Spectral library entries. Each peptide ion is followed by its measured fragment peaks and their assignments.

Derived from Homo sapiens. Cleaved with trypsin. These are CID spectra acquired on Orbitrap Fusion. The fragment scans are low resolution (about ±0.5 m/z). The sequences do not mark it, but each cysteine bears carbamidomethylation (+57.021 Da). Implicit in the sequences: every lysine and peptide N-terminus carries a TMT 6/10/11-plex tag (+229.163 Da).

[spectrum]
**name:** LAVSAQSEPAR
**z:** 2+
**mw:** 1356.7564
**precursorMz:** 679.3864
No.	Mass	Rel. Int.	assignment
1	230.27	172
2	315.29	82	a(1)+
3	326.21	102	y(3)-NH3+
4	343.31	464	b(1)+ or y(3)+
5	344.22	53
6	376.32	50
7	386.24	35	a(2)+
8	414.32	225	b(2)+
9	463.28	31
10	485.50	42	a(3)+
11	513.40	204	b(3)+
12	514.57	33	b(3)+ isotope
13	518.46	70
14	538.24	34
15	556.44	32
16	559.35	57	y(5)+
17	564.38	48
18	568.99	80
19	600.44	106	b(4)+
20	602.80	39
21	609.13	62
22	612.56	108
23	615.43	30
24	626.27	65
25	627.28	86
26	644.47	153
27	647.61	212
28	653.21	84
29	657.26	47
30	658.62	115
31	661.71	138
32	664.30	50
33	665.36	61
34	667.38	44
35	670.41	196	p-H2O++
36	671.39	57
37	697.41	36
38	740.96	75
39	758.30	85	y(7)+
40	781.91	33
41	783.12	38
42	784.15	41
43	785.13	31
44	799.48	135	b(6)+
45	813.20	66
46	830.83	61
47	832.35	34
48	845.41	340	y(8)+
49	886.50	97	b(7)+
50	900.14	42
51	944.29	193
52	945.39	31
53	987.29	46
54	997.28	136
55	998.40	50
56	1014.63	46
57	1015.61	999	y(10)+ or b(8)+
58	1128.32	100
59	1183.37	62
60	1199.32	69
61	1200.34	170
62	1201.32	118
63	1202.32	154
64	1203.32	146
Probability correct: 99%

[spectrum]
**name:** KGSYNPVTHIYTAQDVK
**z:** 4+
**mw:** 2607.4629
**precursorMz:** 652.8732
No.	Mass	Rel. Int.	assignment
1	376.40	197	y(1)+
2	377.35	35	y(1)+ isotope
3	436.22	38
4	467.23	63
5	472.67	151
6	475.76	572
7	477.59	34
8	481.90	626	b(9)+++
9	505.04	198	b(5)++
10	510.20	139
11	519.57	769	b(10)+++
12	550.51	37
13	553.60	72
14	564.61	109
15	574.21	677
16	586.39	39
17	588.97	88
18	590.42	288	y(3)+
19	591.52	53	y(3)+ isotope
20	592.85	138
21	598.24	45
22	601.66	898
23	603.20	279	b(7)++
24	607.66	347	b(12)+++
25	616.37	95	a(2)+
26	617.86	45
27	620.78	43
28	621.81	57
29	625.59	641
30	631.45	431	b(13)+++
31	634.75	35
32	636.67	85
33	637.60	59
34	639.13	88
35	640.94	37
36	642.16	75
37	644.57	265	b(2)+ or b(8)-H2O++
38	667.87	34
39	674.15	337
40	691.06	34
41	700.07	54
42	701.34	59
43	706.36	103
44	707.66	42
45	712.53	999
46	718.35	318	y(4)+
47	719.56	104
48	722.18	345	b(9)++
49	745.36	258	b(16)+++
50	778.69	155	b(10)++
51	789.34	190	y(5)+
52	790.57	97
53	817.46	35
54	818.90	55
55	859.53	36
56	860.48	48
57	890.31	194	y(6)+
58	891.41	94	y(6)+ isotope
59	892.54	33
60	901.69	68
61	937.16	38
62	946.15	49	b(13)++
63	1053.23	163
64	1054.24	83
Probability correct: 99%

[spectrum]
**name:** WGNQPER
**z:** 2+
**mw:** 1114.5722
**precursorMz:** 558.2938
No.	Mass	Rel. Int.	assignment
1	175.15	161	y(1)+
2	226.12	50
3	227.06	101
4	230.18	207
5	303.24	70
6	341.11	44
7	346.18	45
8	366.19	57
9	376.18	67
10	384.23	275	y(3)-NH3+
11	388.26	86	a(1)+
12	401.19	113	y(3)+
13	411.16	44
14	416.33	168	b(1)+
15	443.06	40
16	451.97	55
17	460.08	58
18	461.31	186
19	473.24	72	b(2)+
20	490.27	47
21	505.80	101
22	512.09	60
23	514.37	65
24	515.21	53
25	522.20	52
26	523.26	185
27	525.30	41
28	526.58	999
29	529.24	65	y(4)+
30	530.28	49
31	535.76	104
32	537.44	301
33	540.31	255
34	541.27	77
35	542.18	50
36	542.93	46
37	543.66	63
38	546.08	46
39	546.85	95
40	549.82	500
41	552.09	43
42	587.33	204	b(3)+
43	588.33	38	b(3)+ isotope
44	604.45	70
45	626.33	49	y(5)-NH3+
46	643.21	37	y(5)+
47	687.63	149
48	698.28	61	b(4)-NH3+
49	700.41	377	y(6)+
50	715.22	677	b(4)+
51	716.26	127	b(4)+ isotope
52	813.25	48
53	815.38	38
54	886.22	230
55	887.35	42
56	913.26	88
57	924.17	39
58	941.20	527	b(6)+
59	942.45	176
60	957.15	285
61	958.12	330
62	959.09	266
63	960.15	185
64	961.25	227
Probability correct: 98%

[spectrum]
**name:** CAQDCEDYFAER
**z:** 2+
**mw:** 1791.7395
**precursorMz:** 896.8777
No.	Mass	Rel. Int.	assignment
1	362.25	52	a(1)+
2	390.30	101	b(1)+
3	461.30	57	b(2)+
4	522.35	28	y(4)+
5	589.32	101	b(3)+
6	657.50	38
7	666.17	402
8	668.44	34
9	684.43	30
10	685.28	837	y(5)+
11	686.42	164
12	702.23	229	y(11)++
13	703.23	103
14	704.35	588	b(4)+
15	706.54	27
16	715.67	322
17	763.51	38
18	772.41	291
19	800.26	120	y(6)+
20	806.85	54
21	816.05	93
22	825.05	27
23	841.39	34
24	842.47	28
25	850.26	49
26	851.49	110
27	861.34	28
28	864.01	45
29	864.97	71
30	869.78	49
31	873.65	30
32	875.54	112
33	878.84	106
34	888.01	92	p-H2O++
35	929.26	30	y(7)+
36	965.15	27
37	993.27	129	b(6)+
38	1031.50	27
39	1072.52	69
40	1089.15	522	y(8)+
41	1090.15	255	y(8)+ isotope
42	1091.33	187
43	1107.62	56
44	1108.45	999	b(7)+
45	1204.18	99	y(9)+
46	1271.22	113	b(8)+
47	1315.26	38
48	1331.44	26
49	1332.33	58	y(10)+
50	1403.46	147	y(11)+
51	1404.54	47	y(11)+ isotope
52	1418.50	87	b(9)+
53	1429.63	35
54	1430.75	101
55	1489.57	60	b(10)+
56	1546.57	28
57	1563.68	56
58	1618.65	138	b(11)+
59	1619.67	36	b(11)+ isotope
60	1634.67	44
61	1635.68	122
62	1636.66	85
63	1637.68	110
64	1638.70	80
Probability correct: 99%

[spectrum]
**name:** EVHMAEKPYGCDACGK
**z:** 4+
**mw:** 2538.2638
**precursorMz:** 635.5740
No.	Mass	Rel. Int.	assignment
1	230.25	131
2	284.19	109
3	297.32	115	y(3)++
4	298.30	220	b(3)++
5	359.29	87	b(1)+
6	363.99	162	b(4)++
7	376.33	194	y(1)+
8	399.37	165	b(5)++
9	428.73	557
10	432.52	86
11	433.35	744	y(2)+
12	434.32	140	y(2)+ isotope
13	458.27	119	b(2)+
14	461.10	69	b(8)+++
15	463.80	226	b(6)++
16	504.25	95
17	505.88	114
18	515.47	171
19	534.44	112
20	578.54	180
21	582.27	364
22	587.81	220
23	593.29	971	y(3)+
24	594.30	242	y(3)+ isotope
25	595.51	454	b(3)+
26	600.25	109
27	603.60	295
28	607.07	91
29	609.01	439
30	614.21	329
31	617.27	96
32	618.52	79
33	619.64	207
34	621.12	122
35	624.08	86
36	626.28	937	b(12)+++
37	628.66	204
38	642.66	879	b(7)++
39	649.82	999	b(13)+++
40	655.40	185
41	664.40	386	y(4)+
42	672.80	174
43	687.75	95
44	689.37	69
45	691.34	82	b(8)++
46	693.91	632
47	697.30	182
48	703.11	939	b(14)+++
49	722.05	177
50	727.93	173	y(15)+++
51	772.42	156	b(9)++
52	779.18	87
53	795.82	75
54	807.07	89
55	807.73	68	y(10)++
56	835.35	69
57	862.76	88
58	871.95	239	y(11)++ or b(11)-H2O++
59	881.03	131	b(11)++
60	907.46	303	y(12)++
61	938.11	122
62	938.94	165	b(12)++
63	973.69	524
64	1256.24	100
Probability correct: 99%